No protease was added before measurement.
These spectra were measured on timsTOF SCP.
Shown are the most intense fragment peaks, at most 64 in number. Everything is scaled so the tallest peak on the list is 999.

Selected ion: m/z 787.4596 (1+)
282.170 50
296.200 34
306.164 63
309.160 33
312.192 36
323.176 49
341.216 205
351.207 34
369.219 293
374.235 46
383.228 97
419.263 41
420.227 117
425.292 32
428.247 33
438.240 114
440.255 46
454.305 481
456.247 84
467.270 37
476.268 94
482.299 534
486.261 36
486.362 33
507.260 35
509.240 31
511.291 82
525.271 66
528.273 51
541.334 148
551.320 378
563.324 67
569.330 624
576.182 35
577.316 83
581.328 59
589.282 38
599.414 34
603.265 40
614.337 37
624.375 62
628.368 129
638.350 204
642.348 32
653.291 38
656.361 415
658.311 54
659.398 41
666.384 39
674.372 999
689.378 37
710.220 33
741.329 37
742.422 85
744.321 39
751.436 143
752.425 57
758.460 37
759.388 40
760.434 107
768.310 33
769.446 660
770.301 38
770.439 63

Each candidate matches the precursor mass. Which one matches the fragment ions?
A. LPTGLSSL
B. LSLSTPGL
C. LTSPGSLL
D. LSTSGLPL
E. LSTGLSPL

A, sequence LPTGLSSL.

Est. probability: 0.95
Peaks accounted for: y3 (306.164) | b3 (312.192) | a4 (341.216) | b4-H2O (351.207) | b4 (369.219) | y4 (419.263) | a5 (454.305) | PTGLS internal (456.247) | y5 (476.268) | b5 (482.299) | a6 (541.334) | b6-H2O (551.320) | b6 (569.330) | y6 (577.316) | a7 (628.368) | b7-H2O (638.350) | b7 (656.361) | y7 (674.372) | precursor-H2O (769.446) | precursor-NH3 (770.439)